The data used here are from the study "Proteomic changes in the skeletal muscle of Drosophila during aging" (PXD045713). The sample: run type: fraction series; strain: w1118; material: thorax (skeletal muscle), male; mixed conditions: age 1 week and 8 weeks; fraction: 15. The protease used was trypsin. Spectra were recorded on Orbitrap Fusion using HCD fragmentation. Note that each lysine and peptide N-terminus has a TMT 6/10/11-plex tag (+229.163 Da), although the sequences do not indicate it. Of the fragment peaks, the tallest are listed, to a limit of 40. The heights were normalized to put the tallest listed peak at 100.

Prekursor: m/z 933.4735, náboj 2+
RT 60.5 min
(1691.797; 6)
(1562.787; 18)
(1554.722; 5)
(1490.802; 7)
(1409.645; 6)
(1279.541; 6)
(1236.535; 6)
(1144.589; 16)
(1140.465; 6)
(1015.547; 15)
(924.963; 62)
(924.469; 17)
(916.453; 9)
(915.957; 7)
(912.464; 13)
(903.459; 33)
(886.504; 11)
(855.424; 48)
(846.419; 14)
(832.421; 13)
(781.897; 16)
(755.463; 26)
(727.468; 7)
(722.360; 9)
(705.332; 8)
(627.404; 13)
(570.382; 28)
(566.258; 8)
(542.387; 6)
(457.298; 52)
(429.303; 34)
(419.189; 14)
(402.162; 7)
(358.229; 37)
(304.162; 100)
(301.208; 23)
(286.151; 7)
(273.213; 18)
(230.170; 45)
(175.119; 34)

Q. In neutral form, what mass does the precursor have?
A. (m/z − 1.00728) × 2 = 1864.932 Da.

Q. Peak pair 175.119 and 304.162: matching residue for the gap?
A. That is a gap of 129.043, so it matches glutamate (E) (residue mass 129.043).

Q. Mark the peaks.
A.
y1: 175.119
y2: 304.162
y3: 419.189
y5: 722.360
y11: 1409.645
y11^2+: 705.332
b1: 301.208
b2: 358.229
b3: 457.298
b4: 570.382
b5: 627.404
b6: 755.463
b7: 886.504
b8: 1015.547
b9: 1144.589
b12: 1562.787
b12^2+: 781.897
b13^2+: 846.419
y2-H2O: 286.151
y3-NH3: 402.162
y10-NH3: 1279.541
a1: 273.213
a3: 429.303
a4: 542.387
a6: 727.468
parent-H2O^2+: 924.469
parent-NH3^2+: 924.963
tag ion: 230.170

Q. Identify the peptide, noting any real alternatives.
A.
#1 AGVLGQMEEFRDER (confidence 0.99)

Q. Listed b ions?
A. b1, b2, b3, b4, b5, b6, b7, b8, b9, b12 and b13.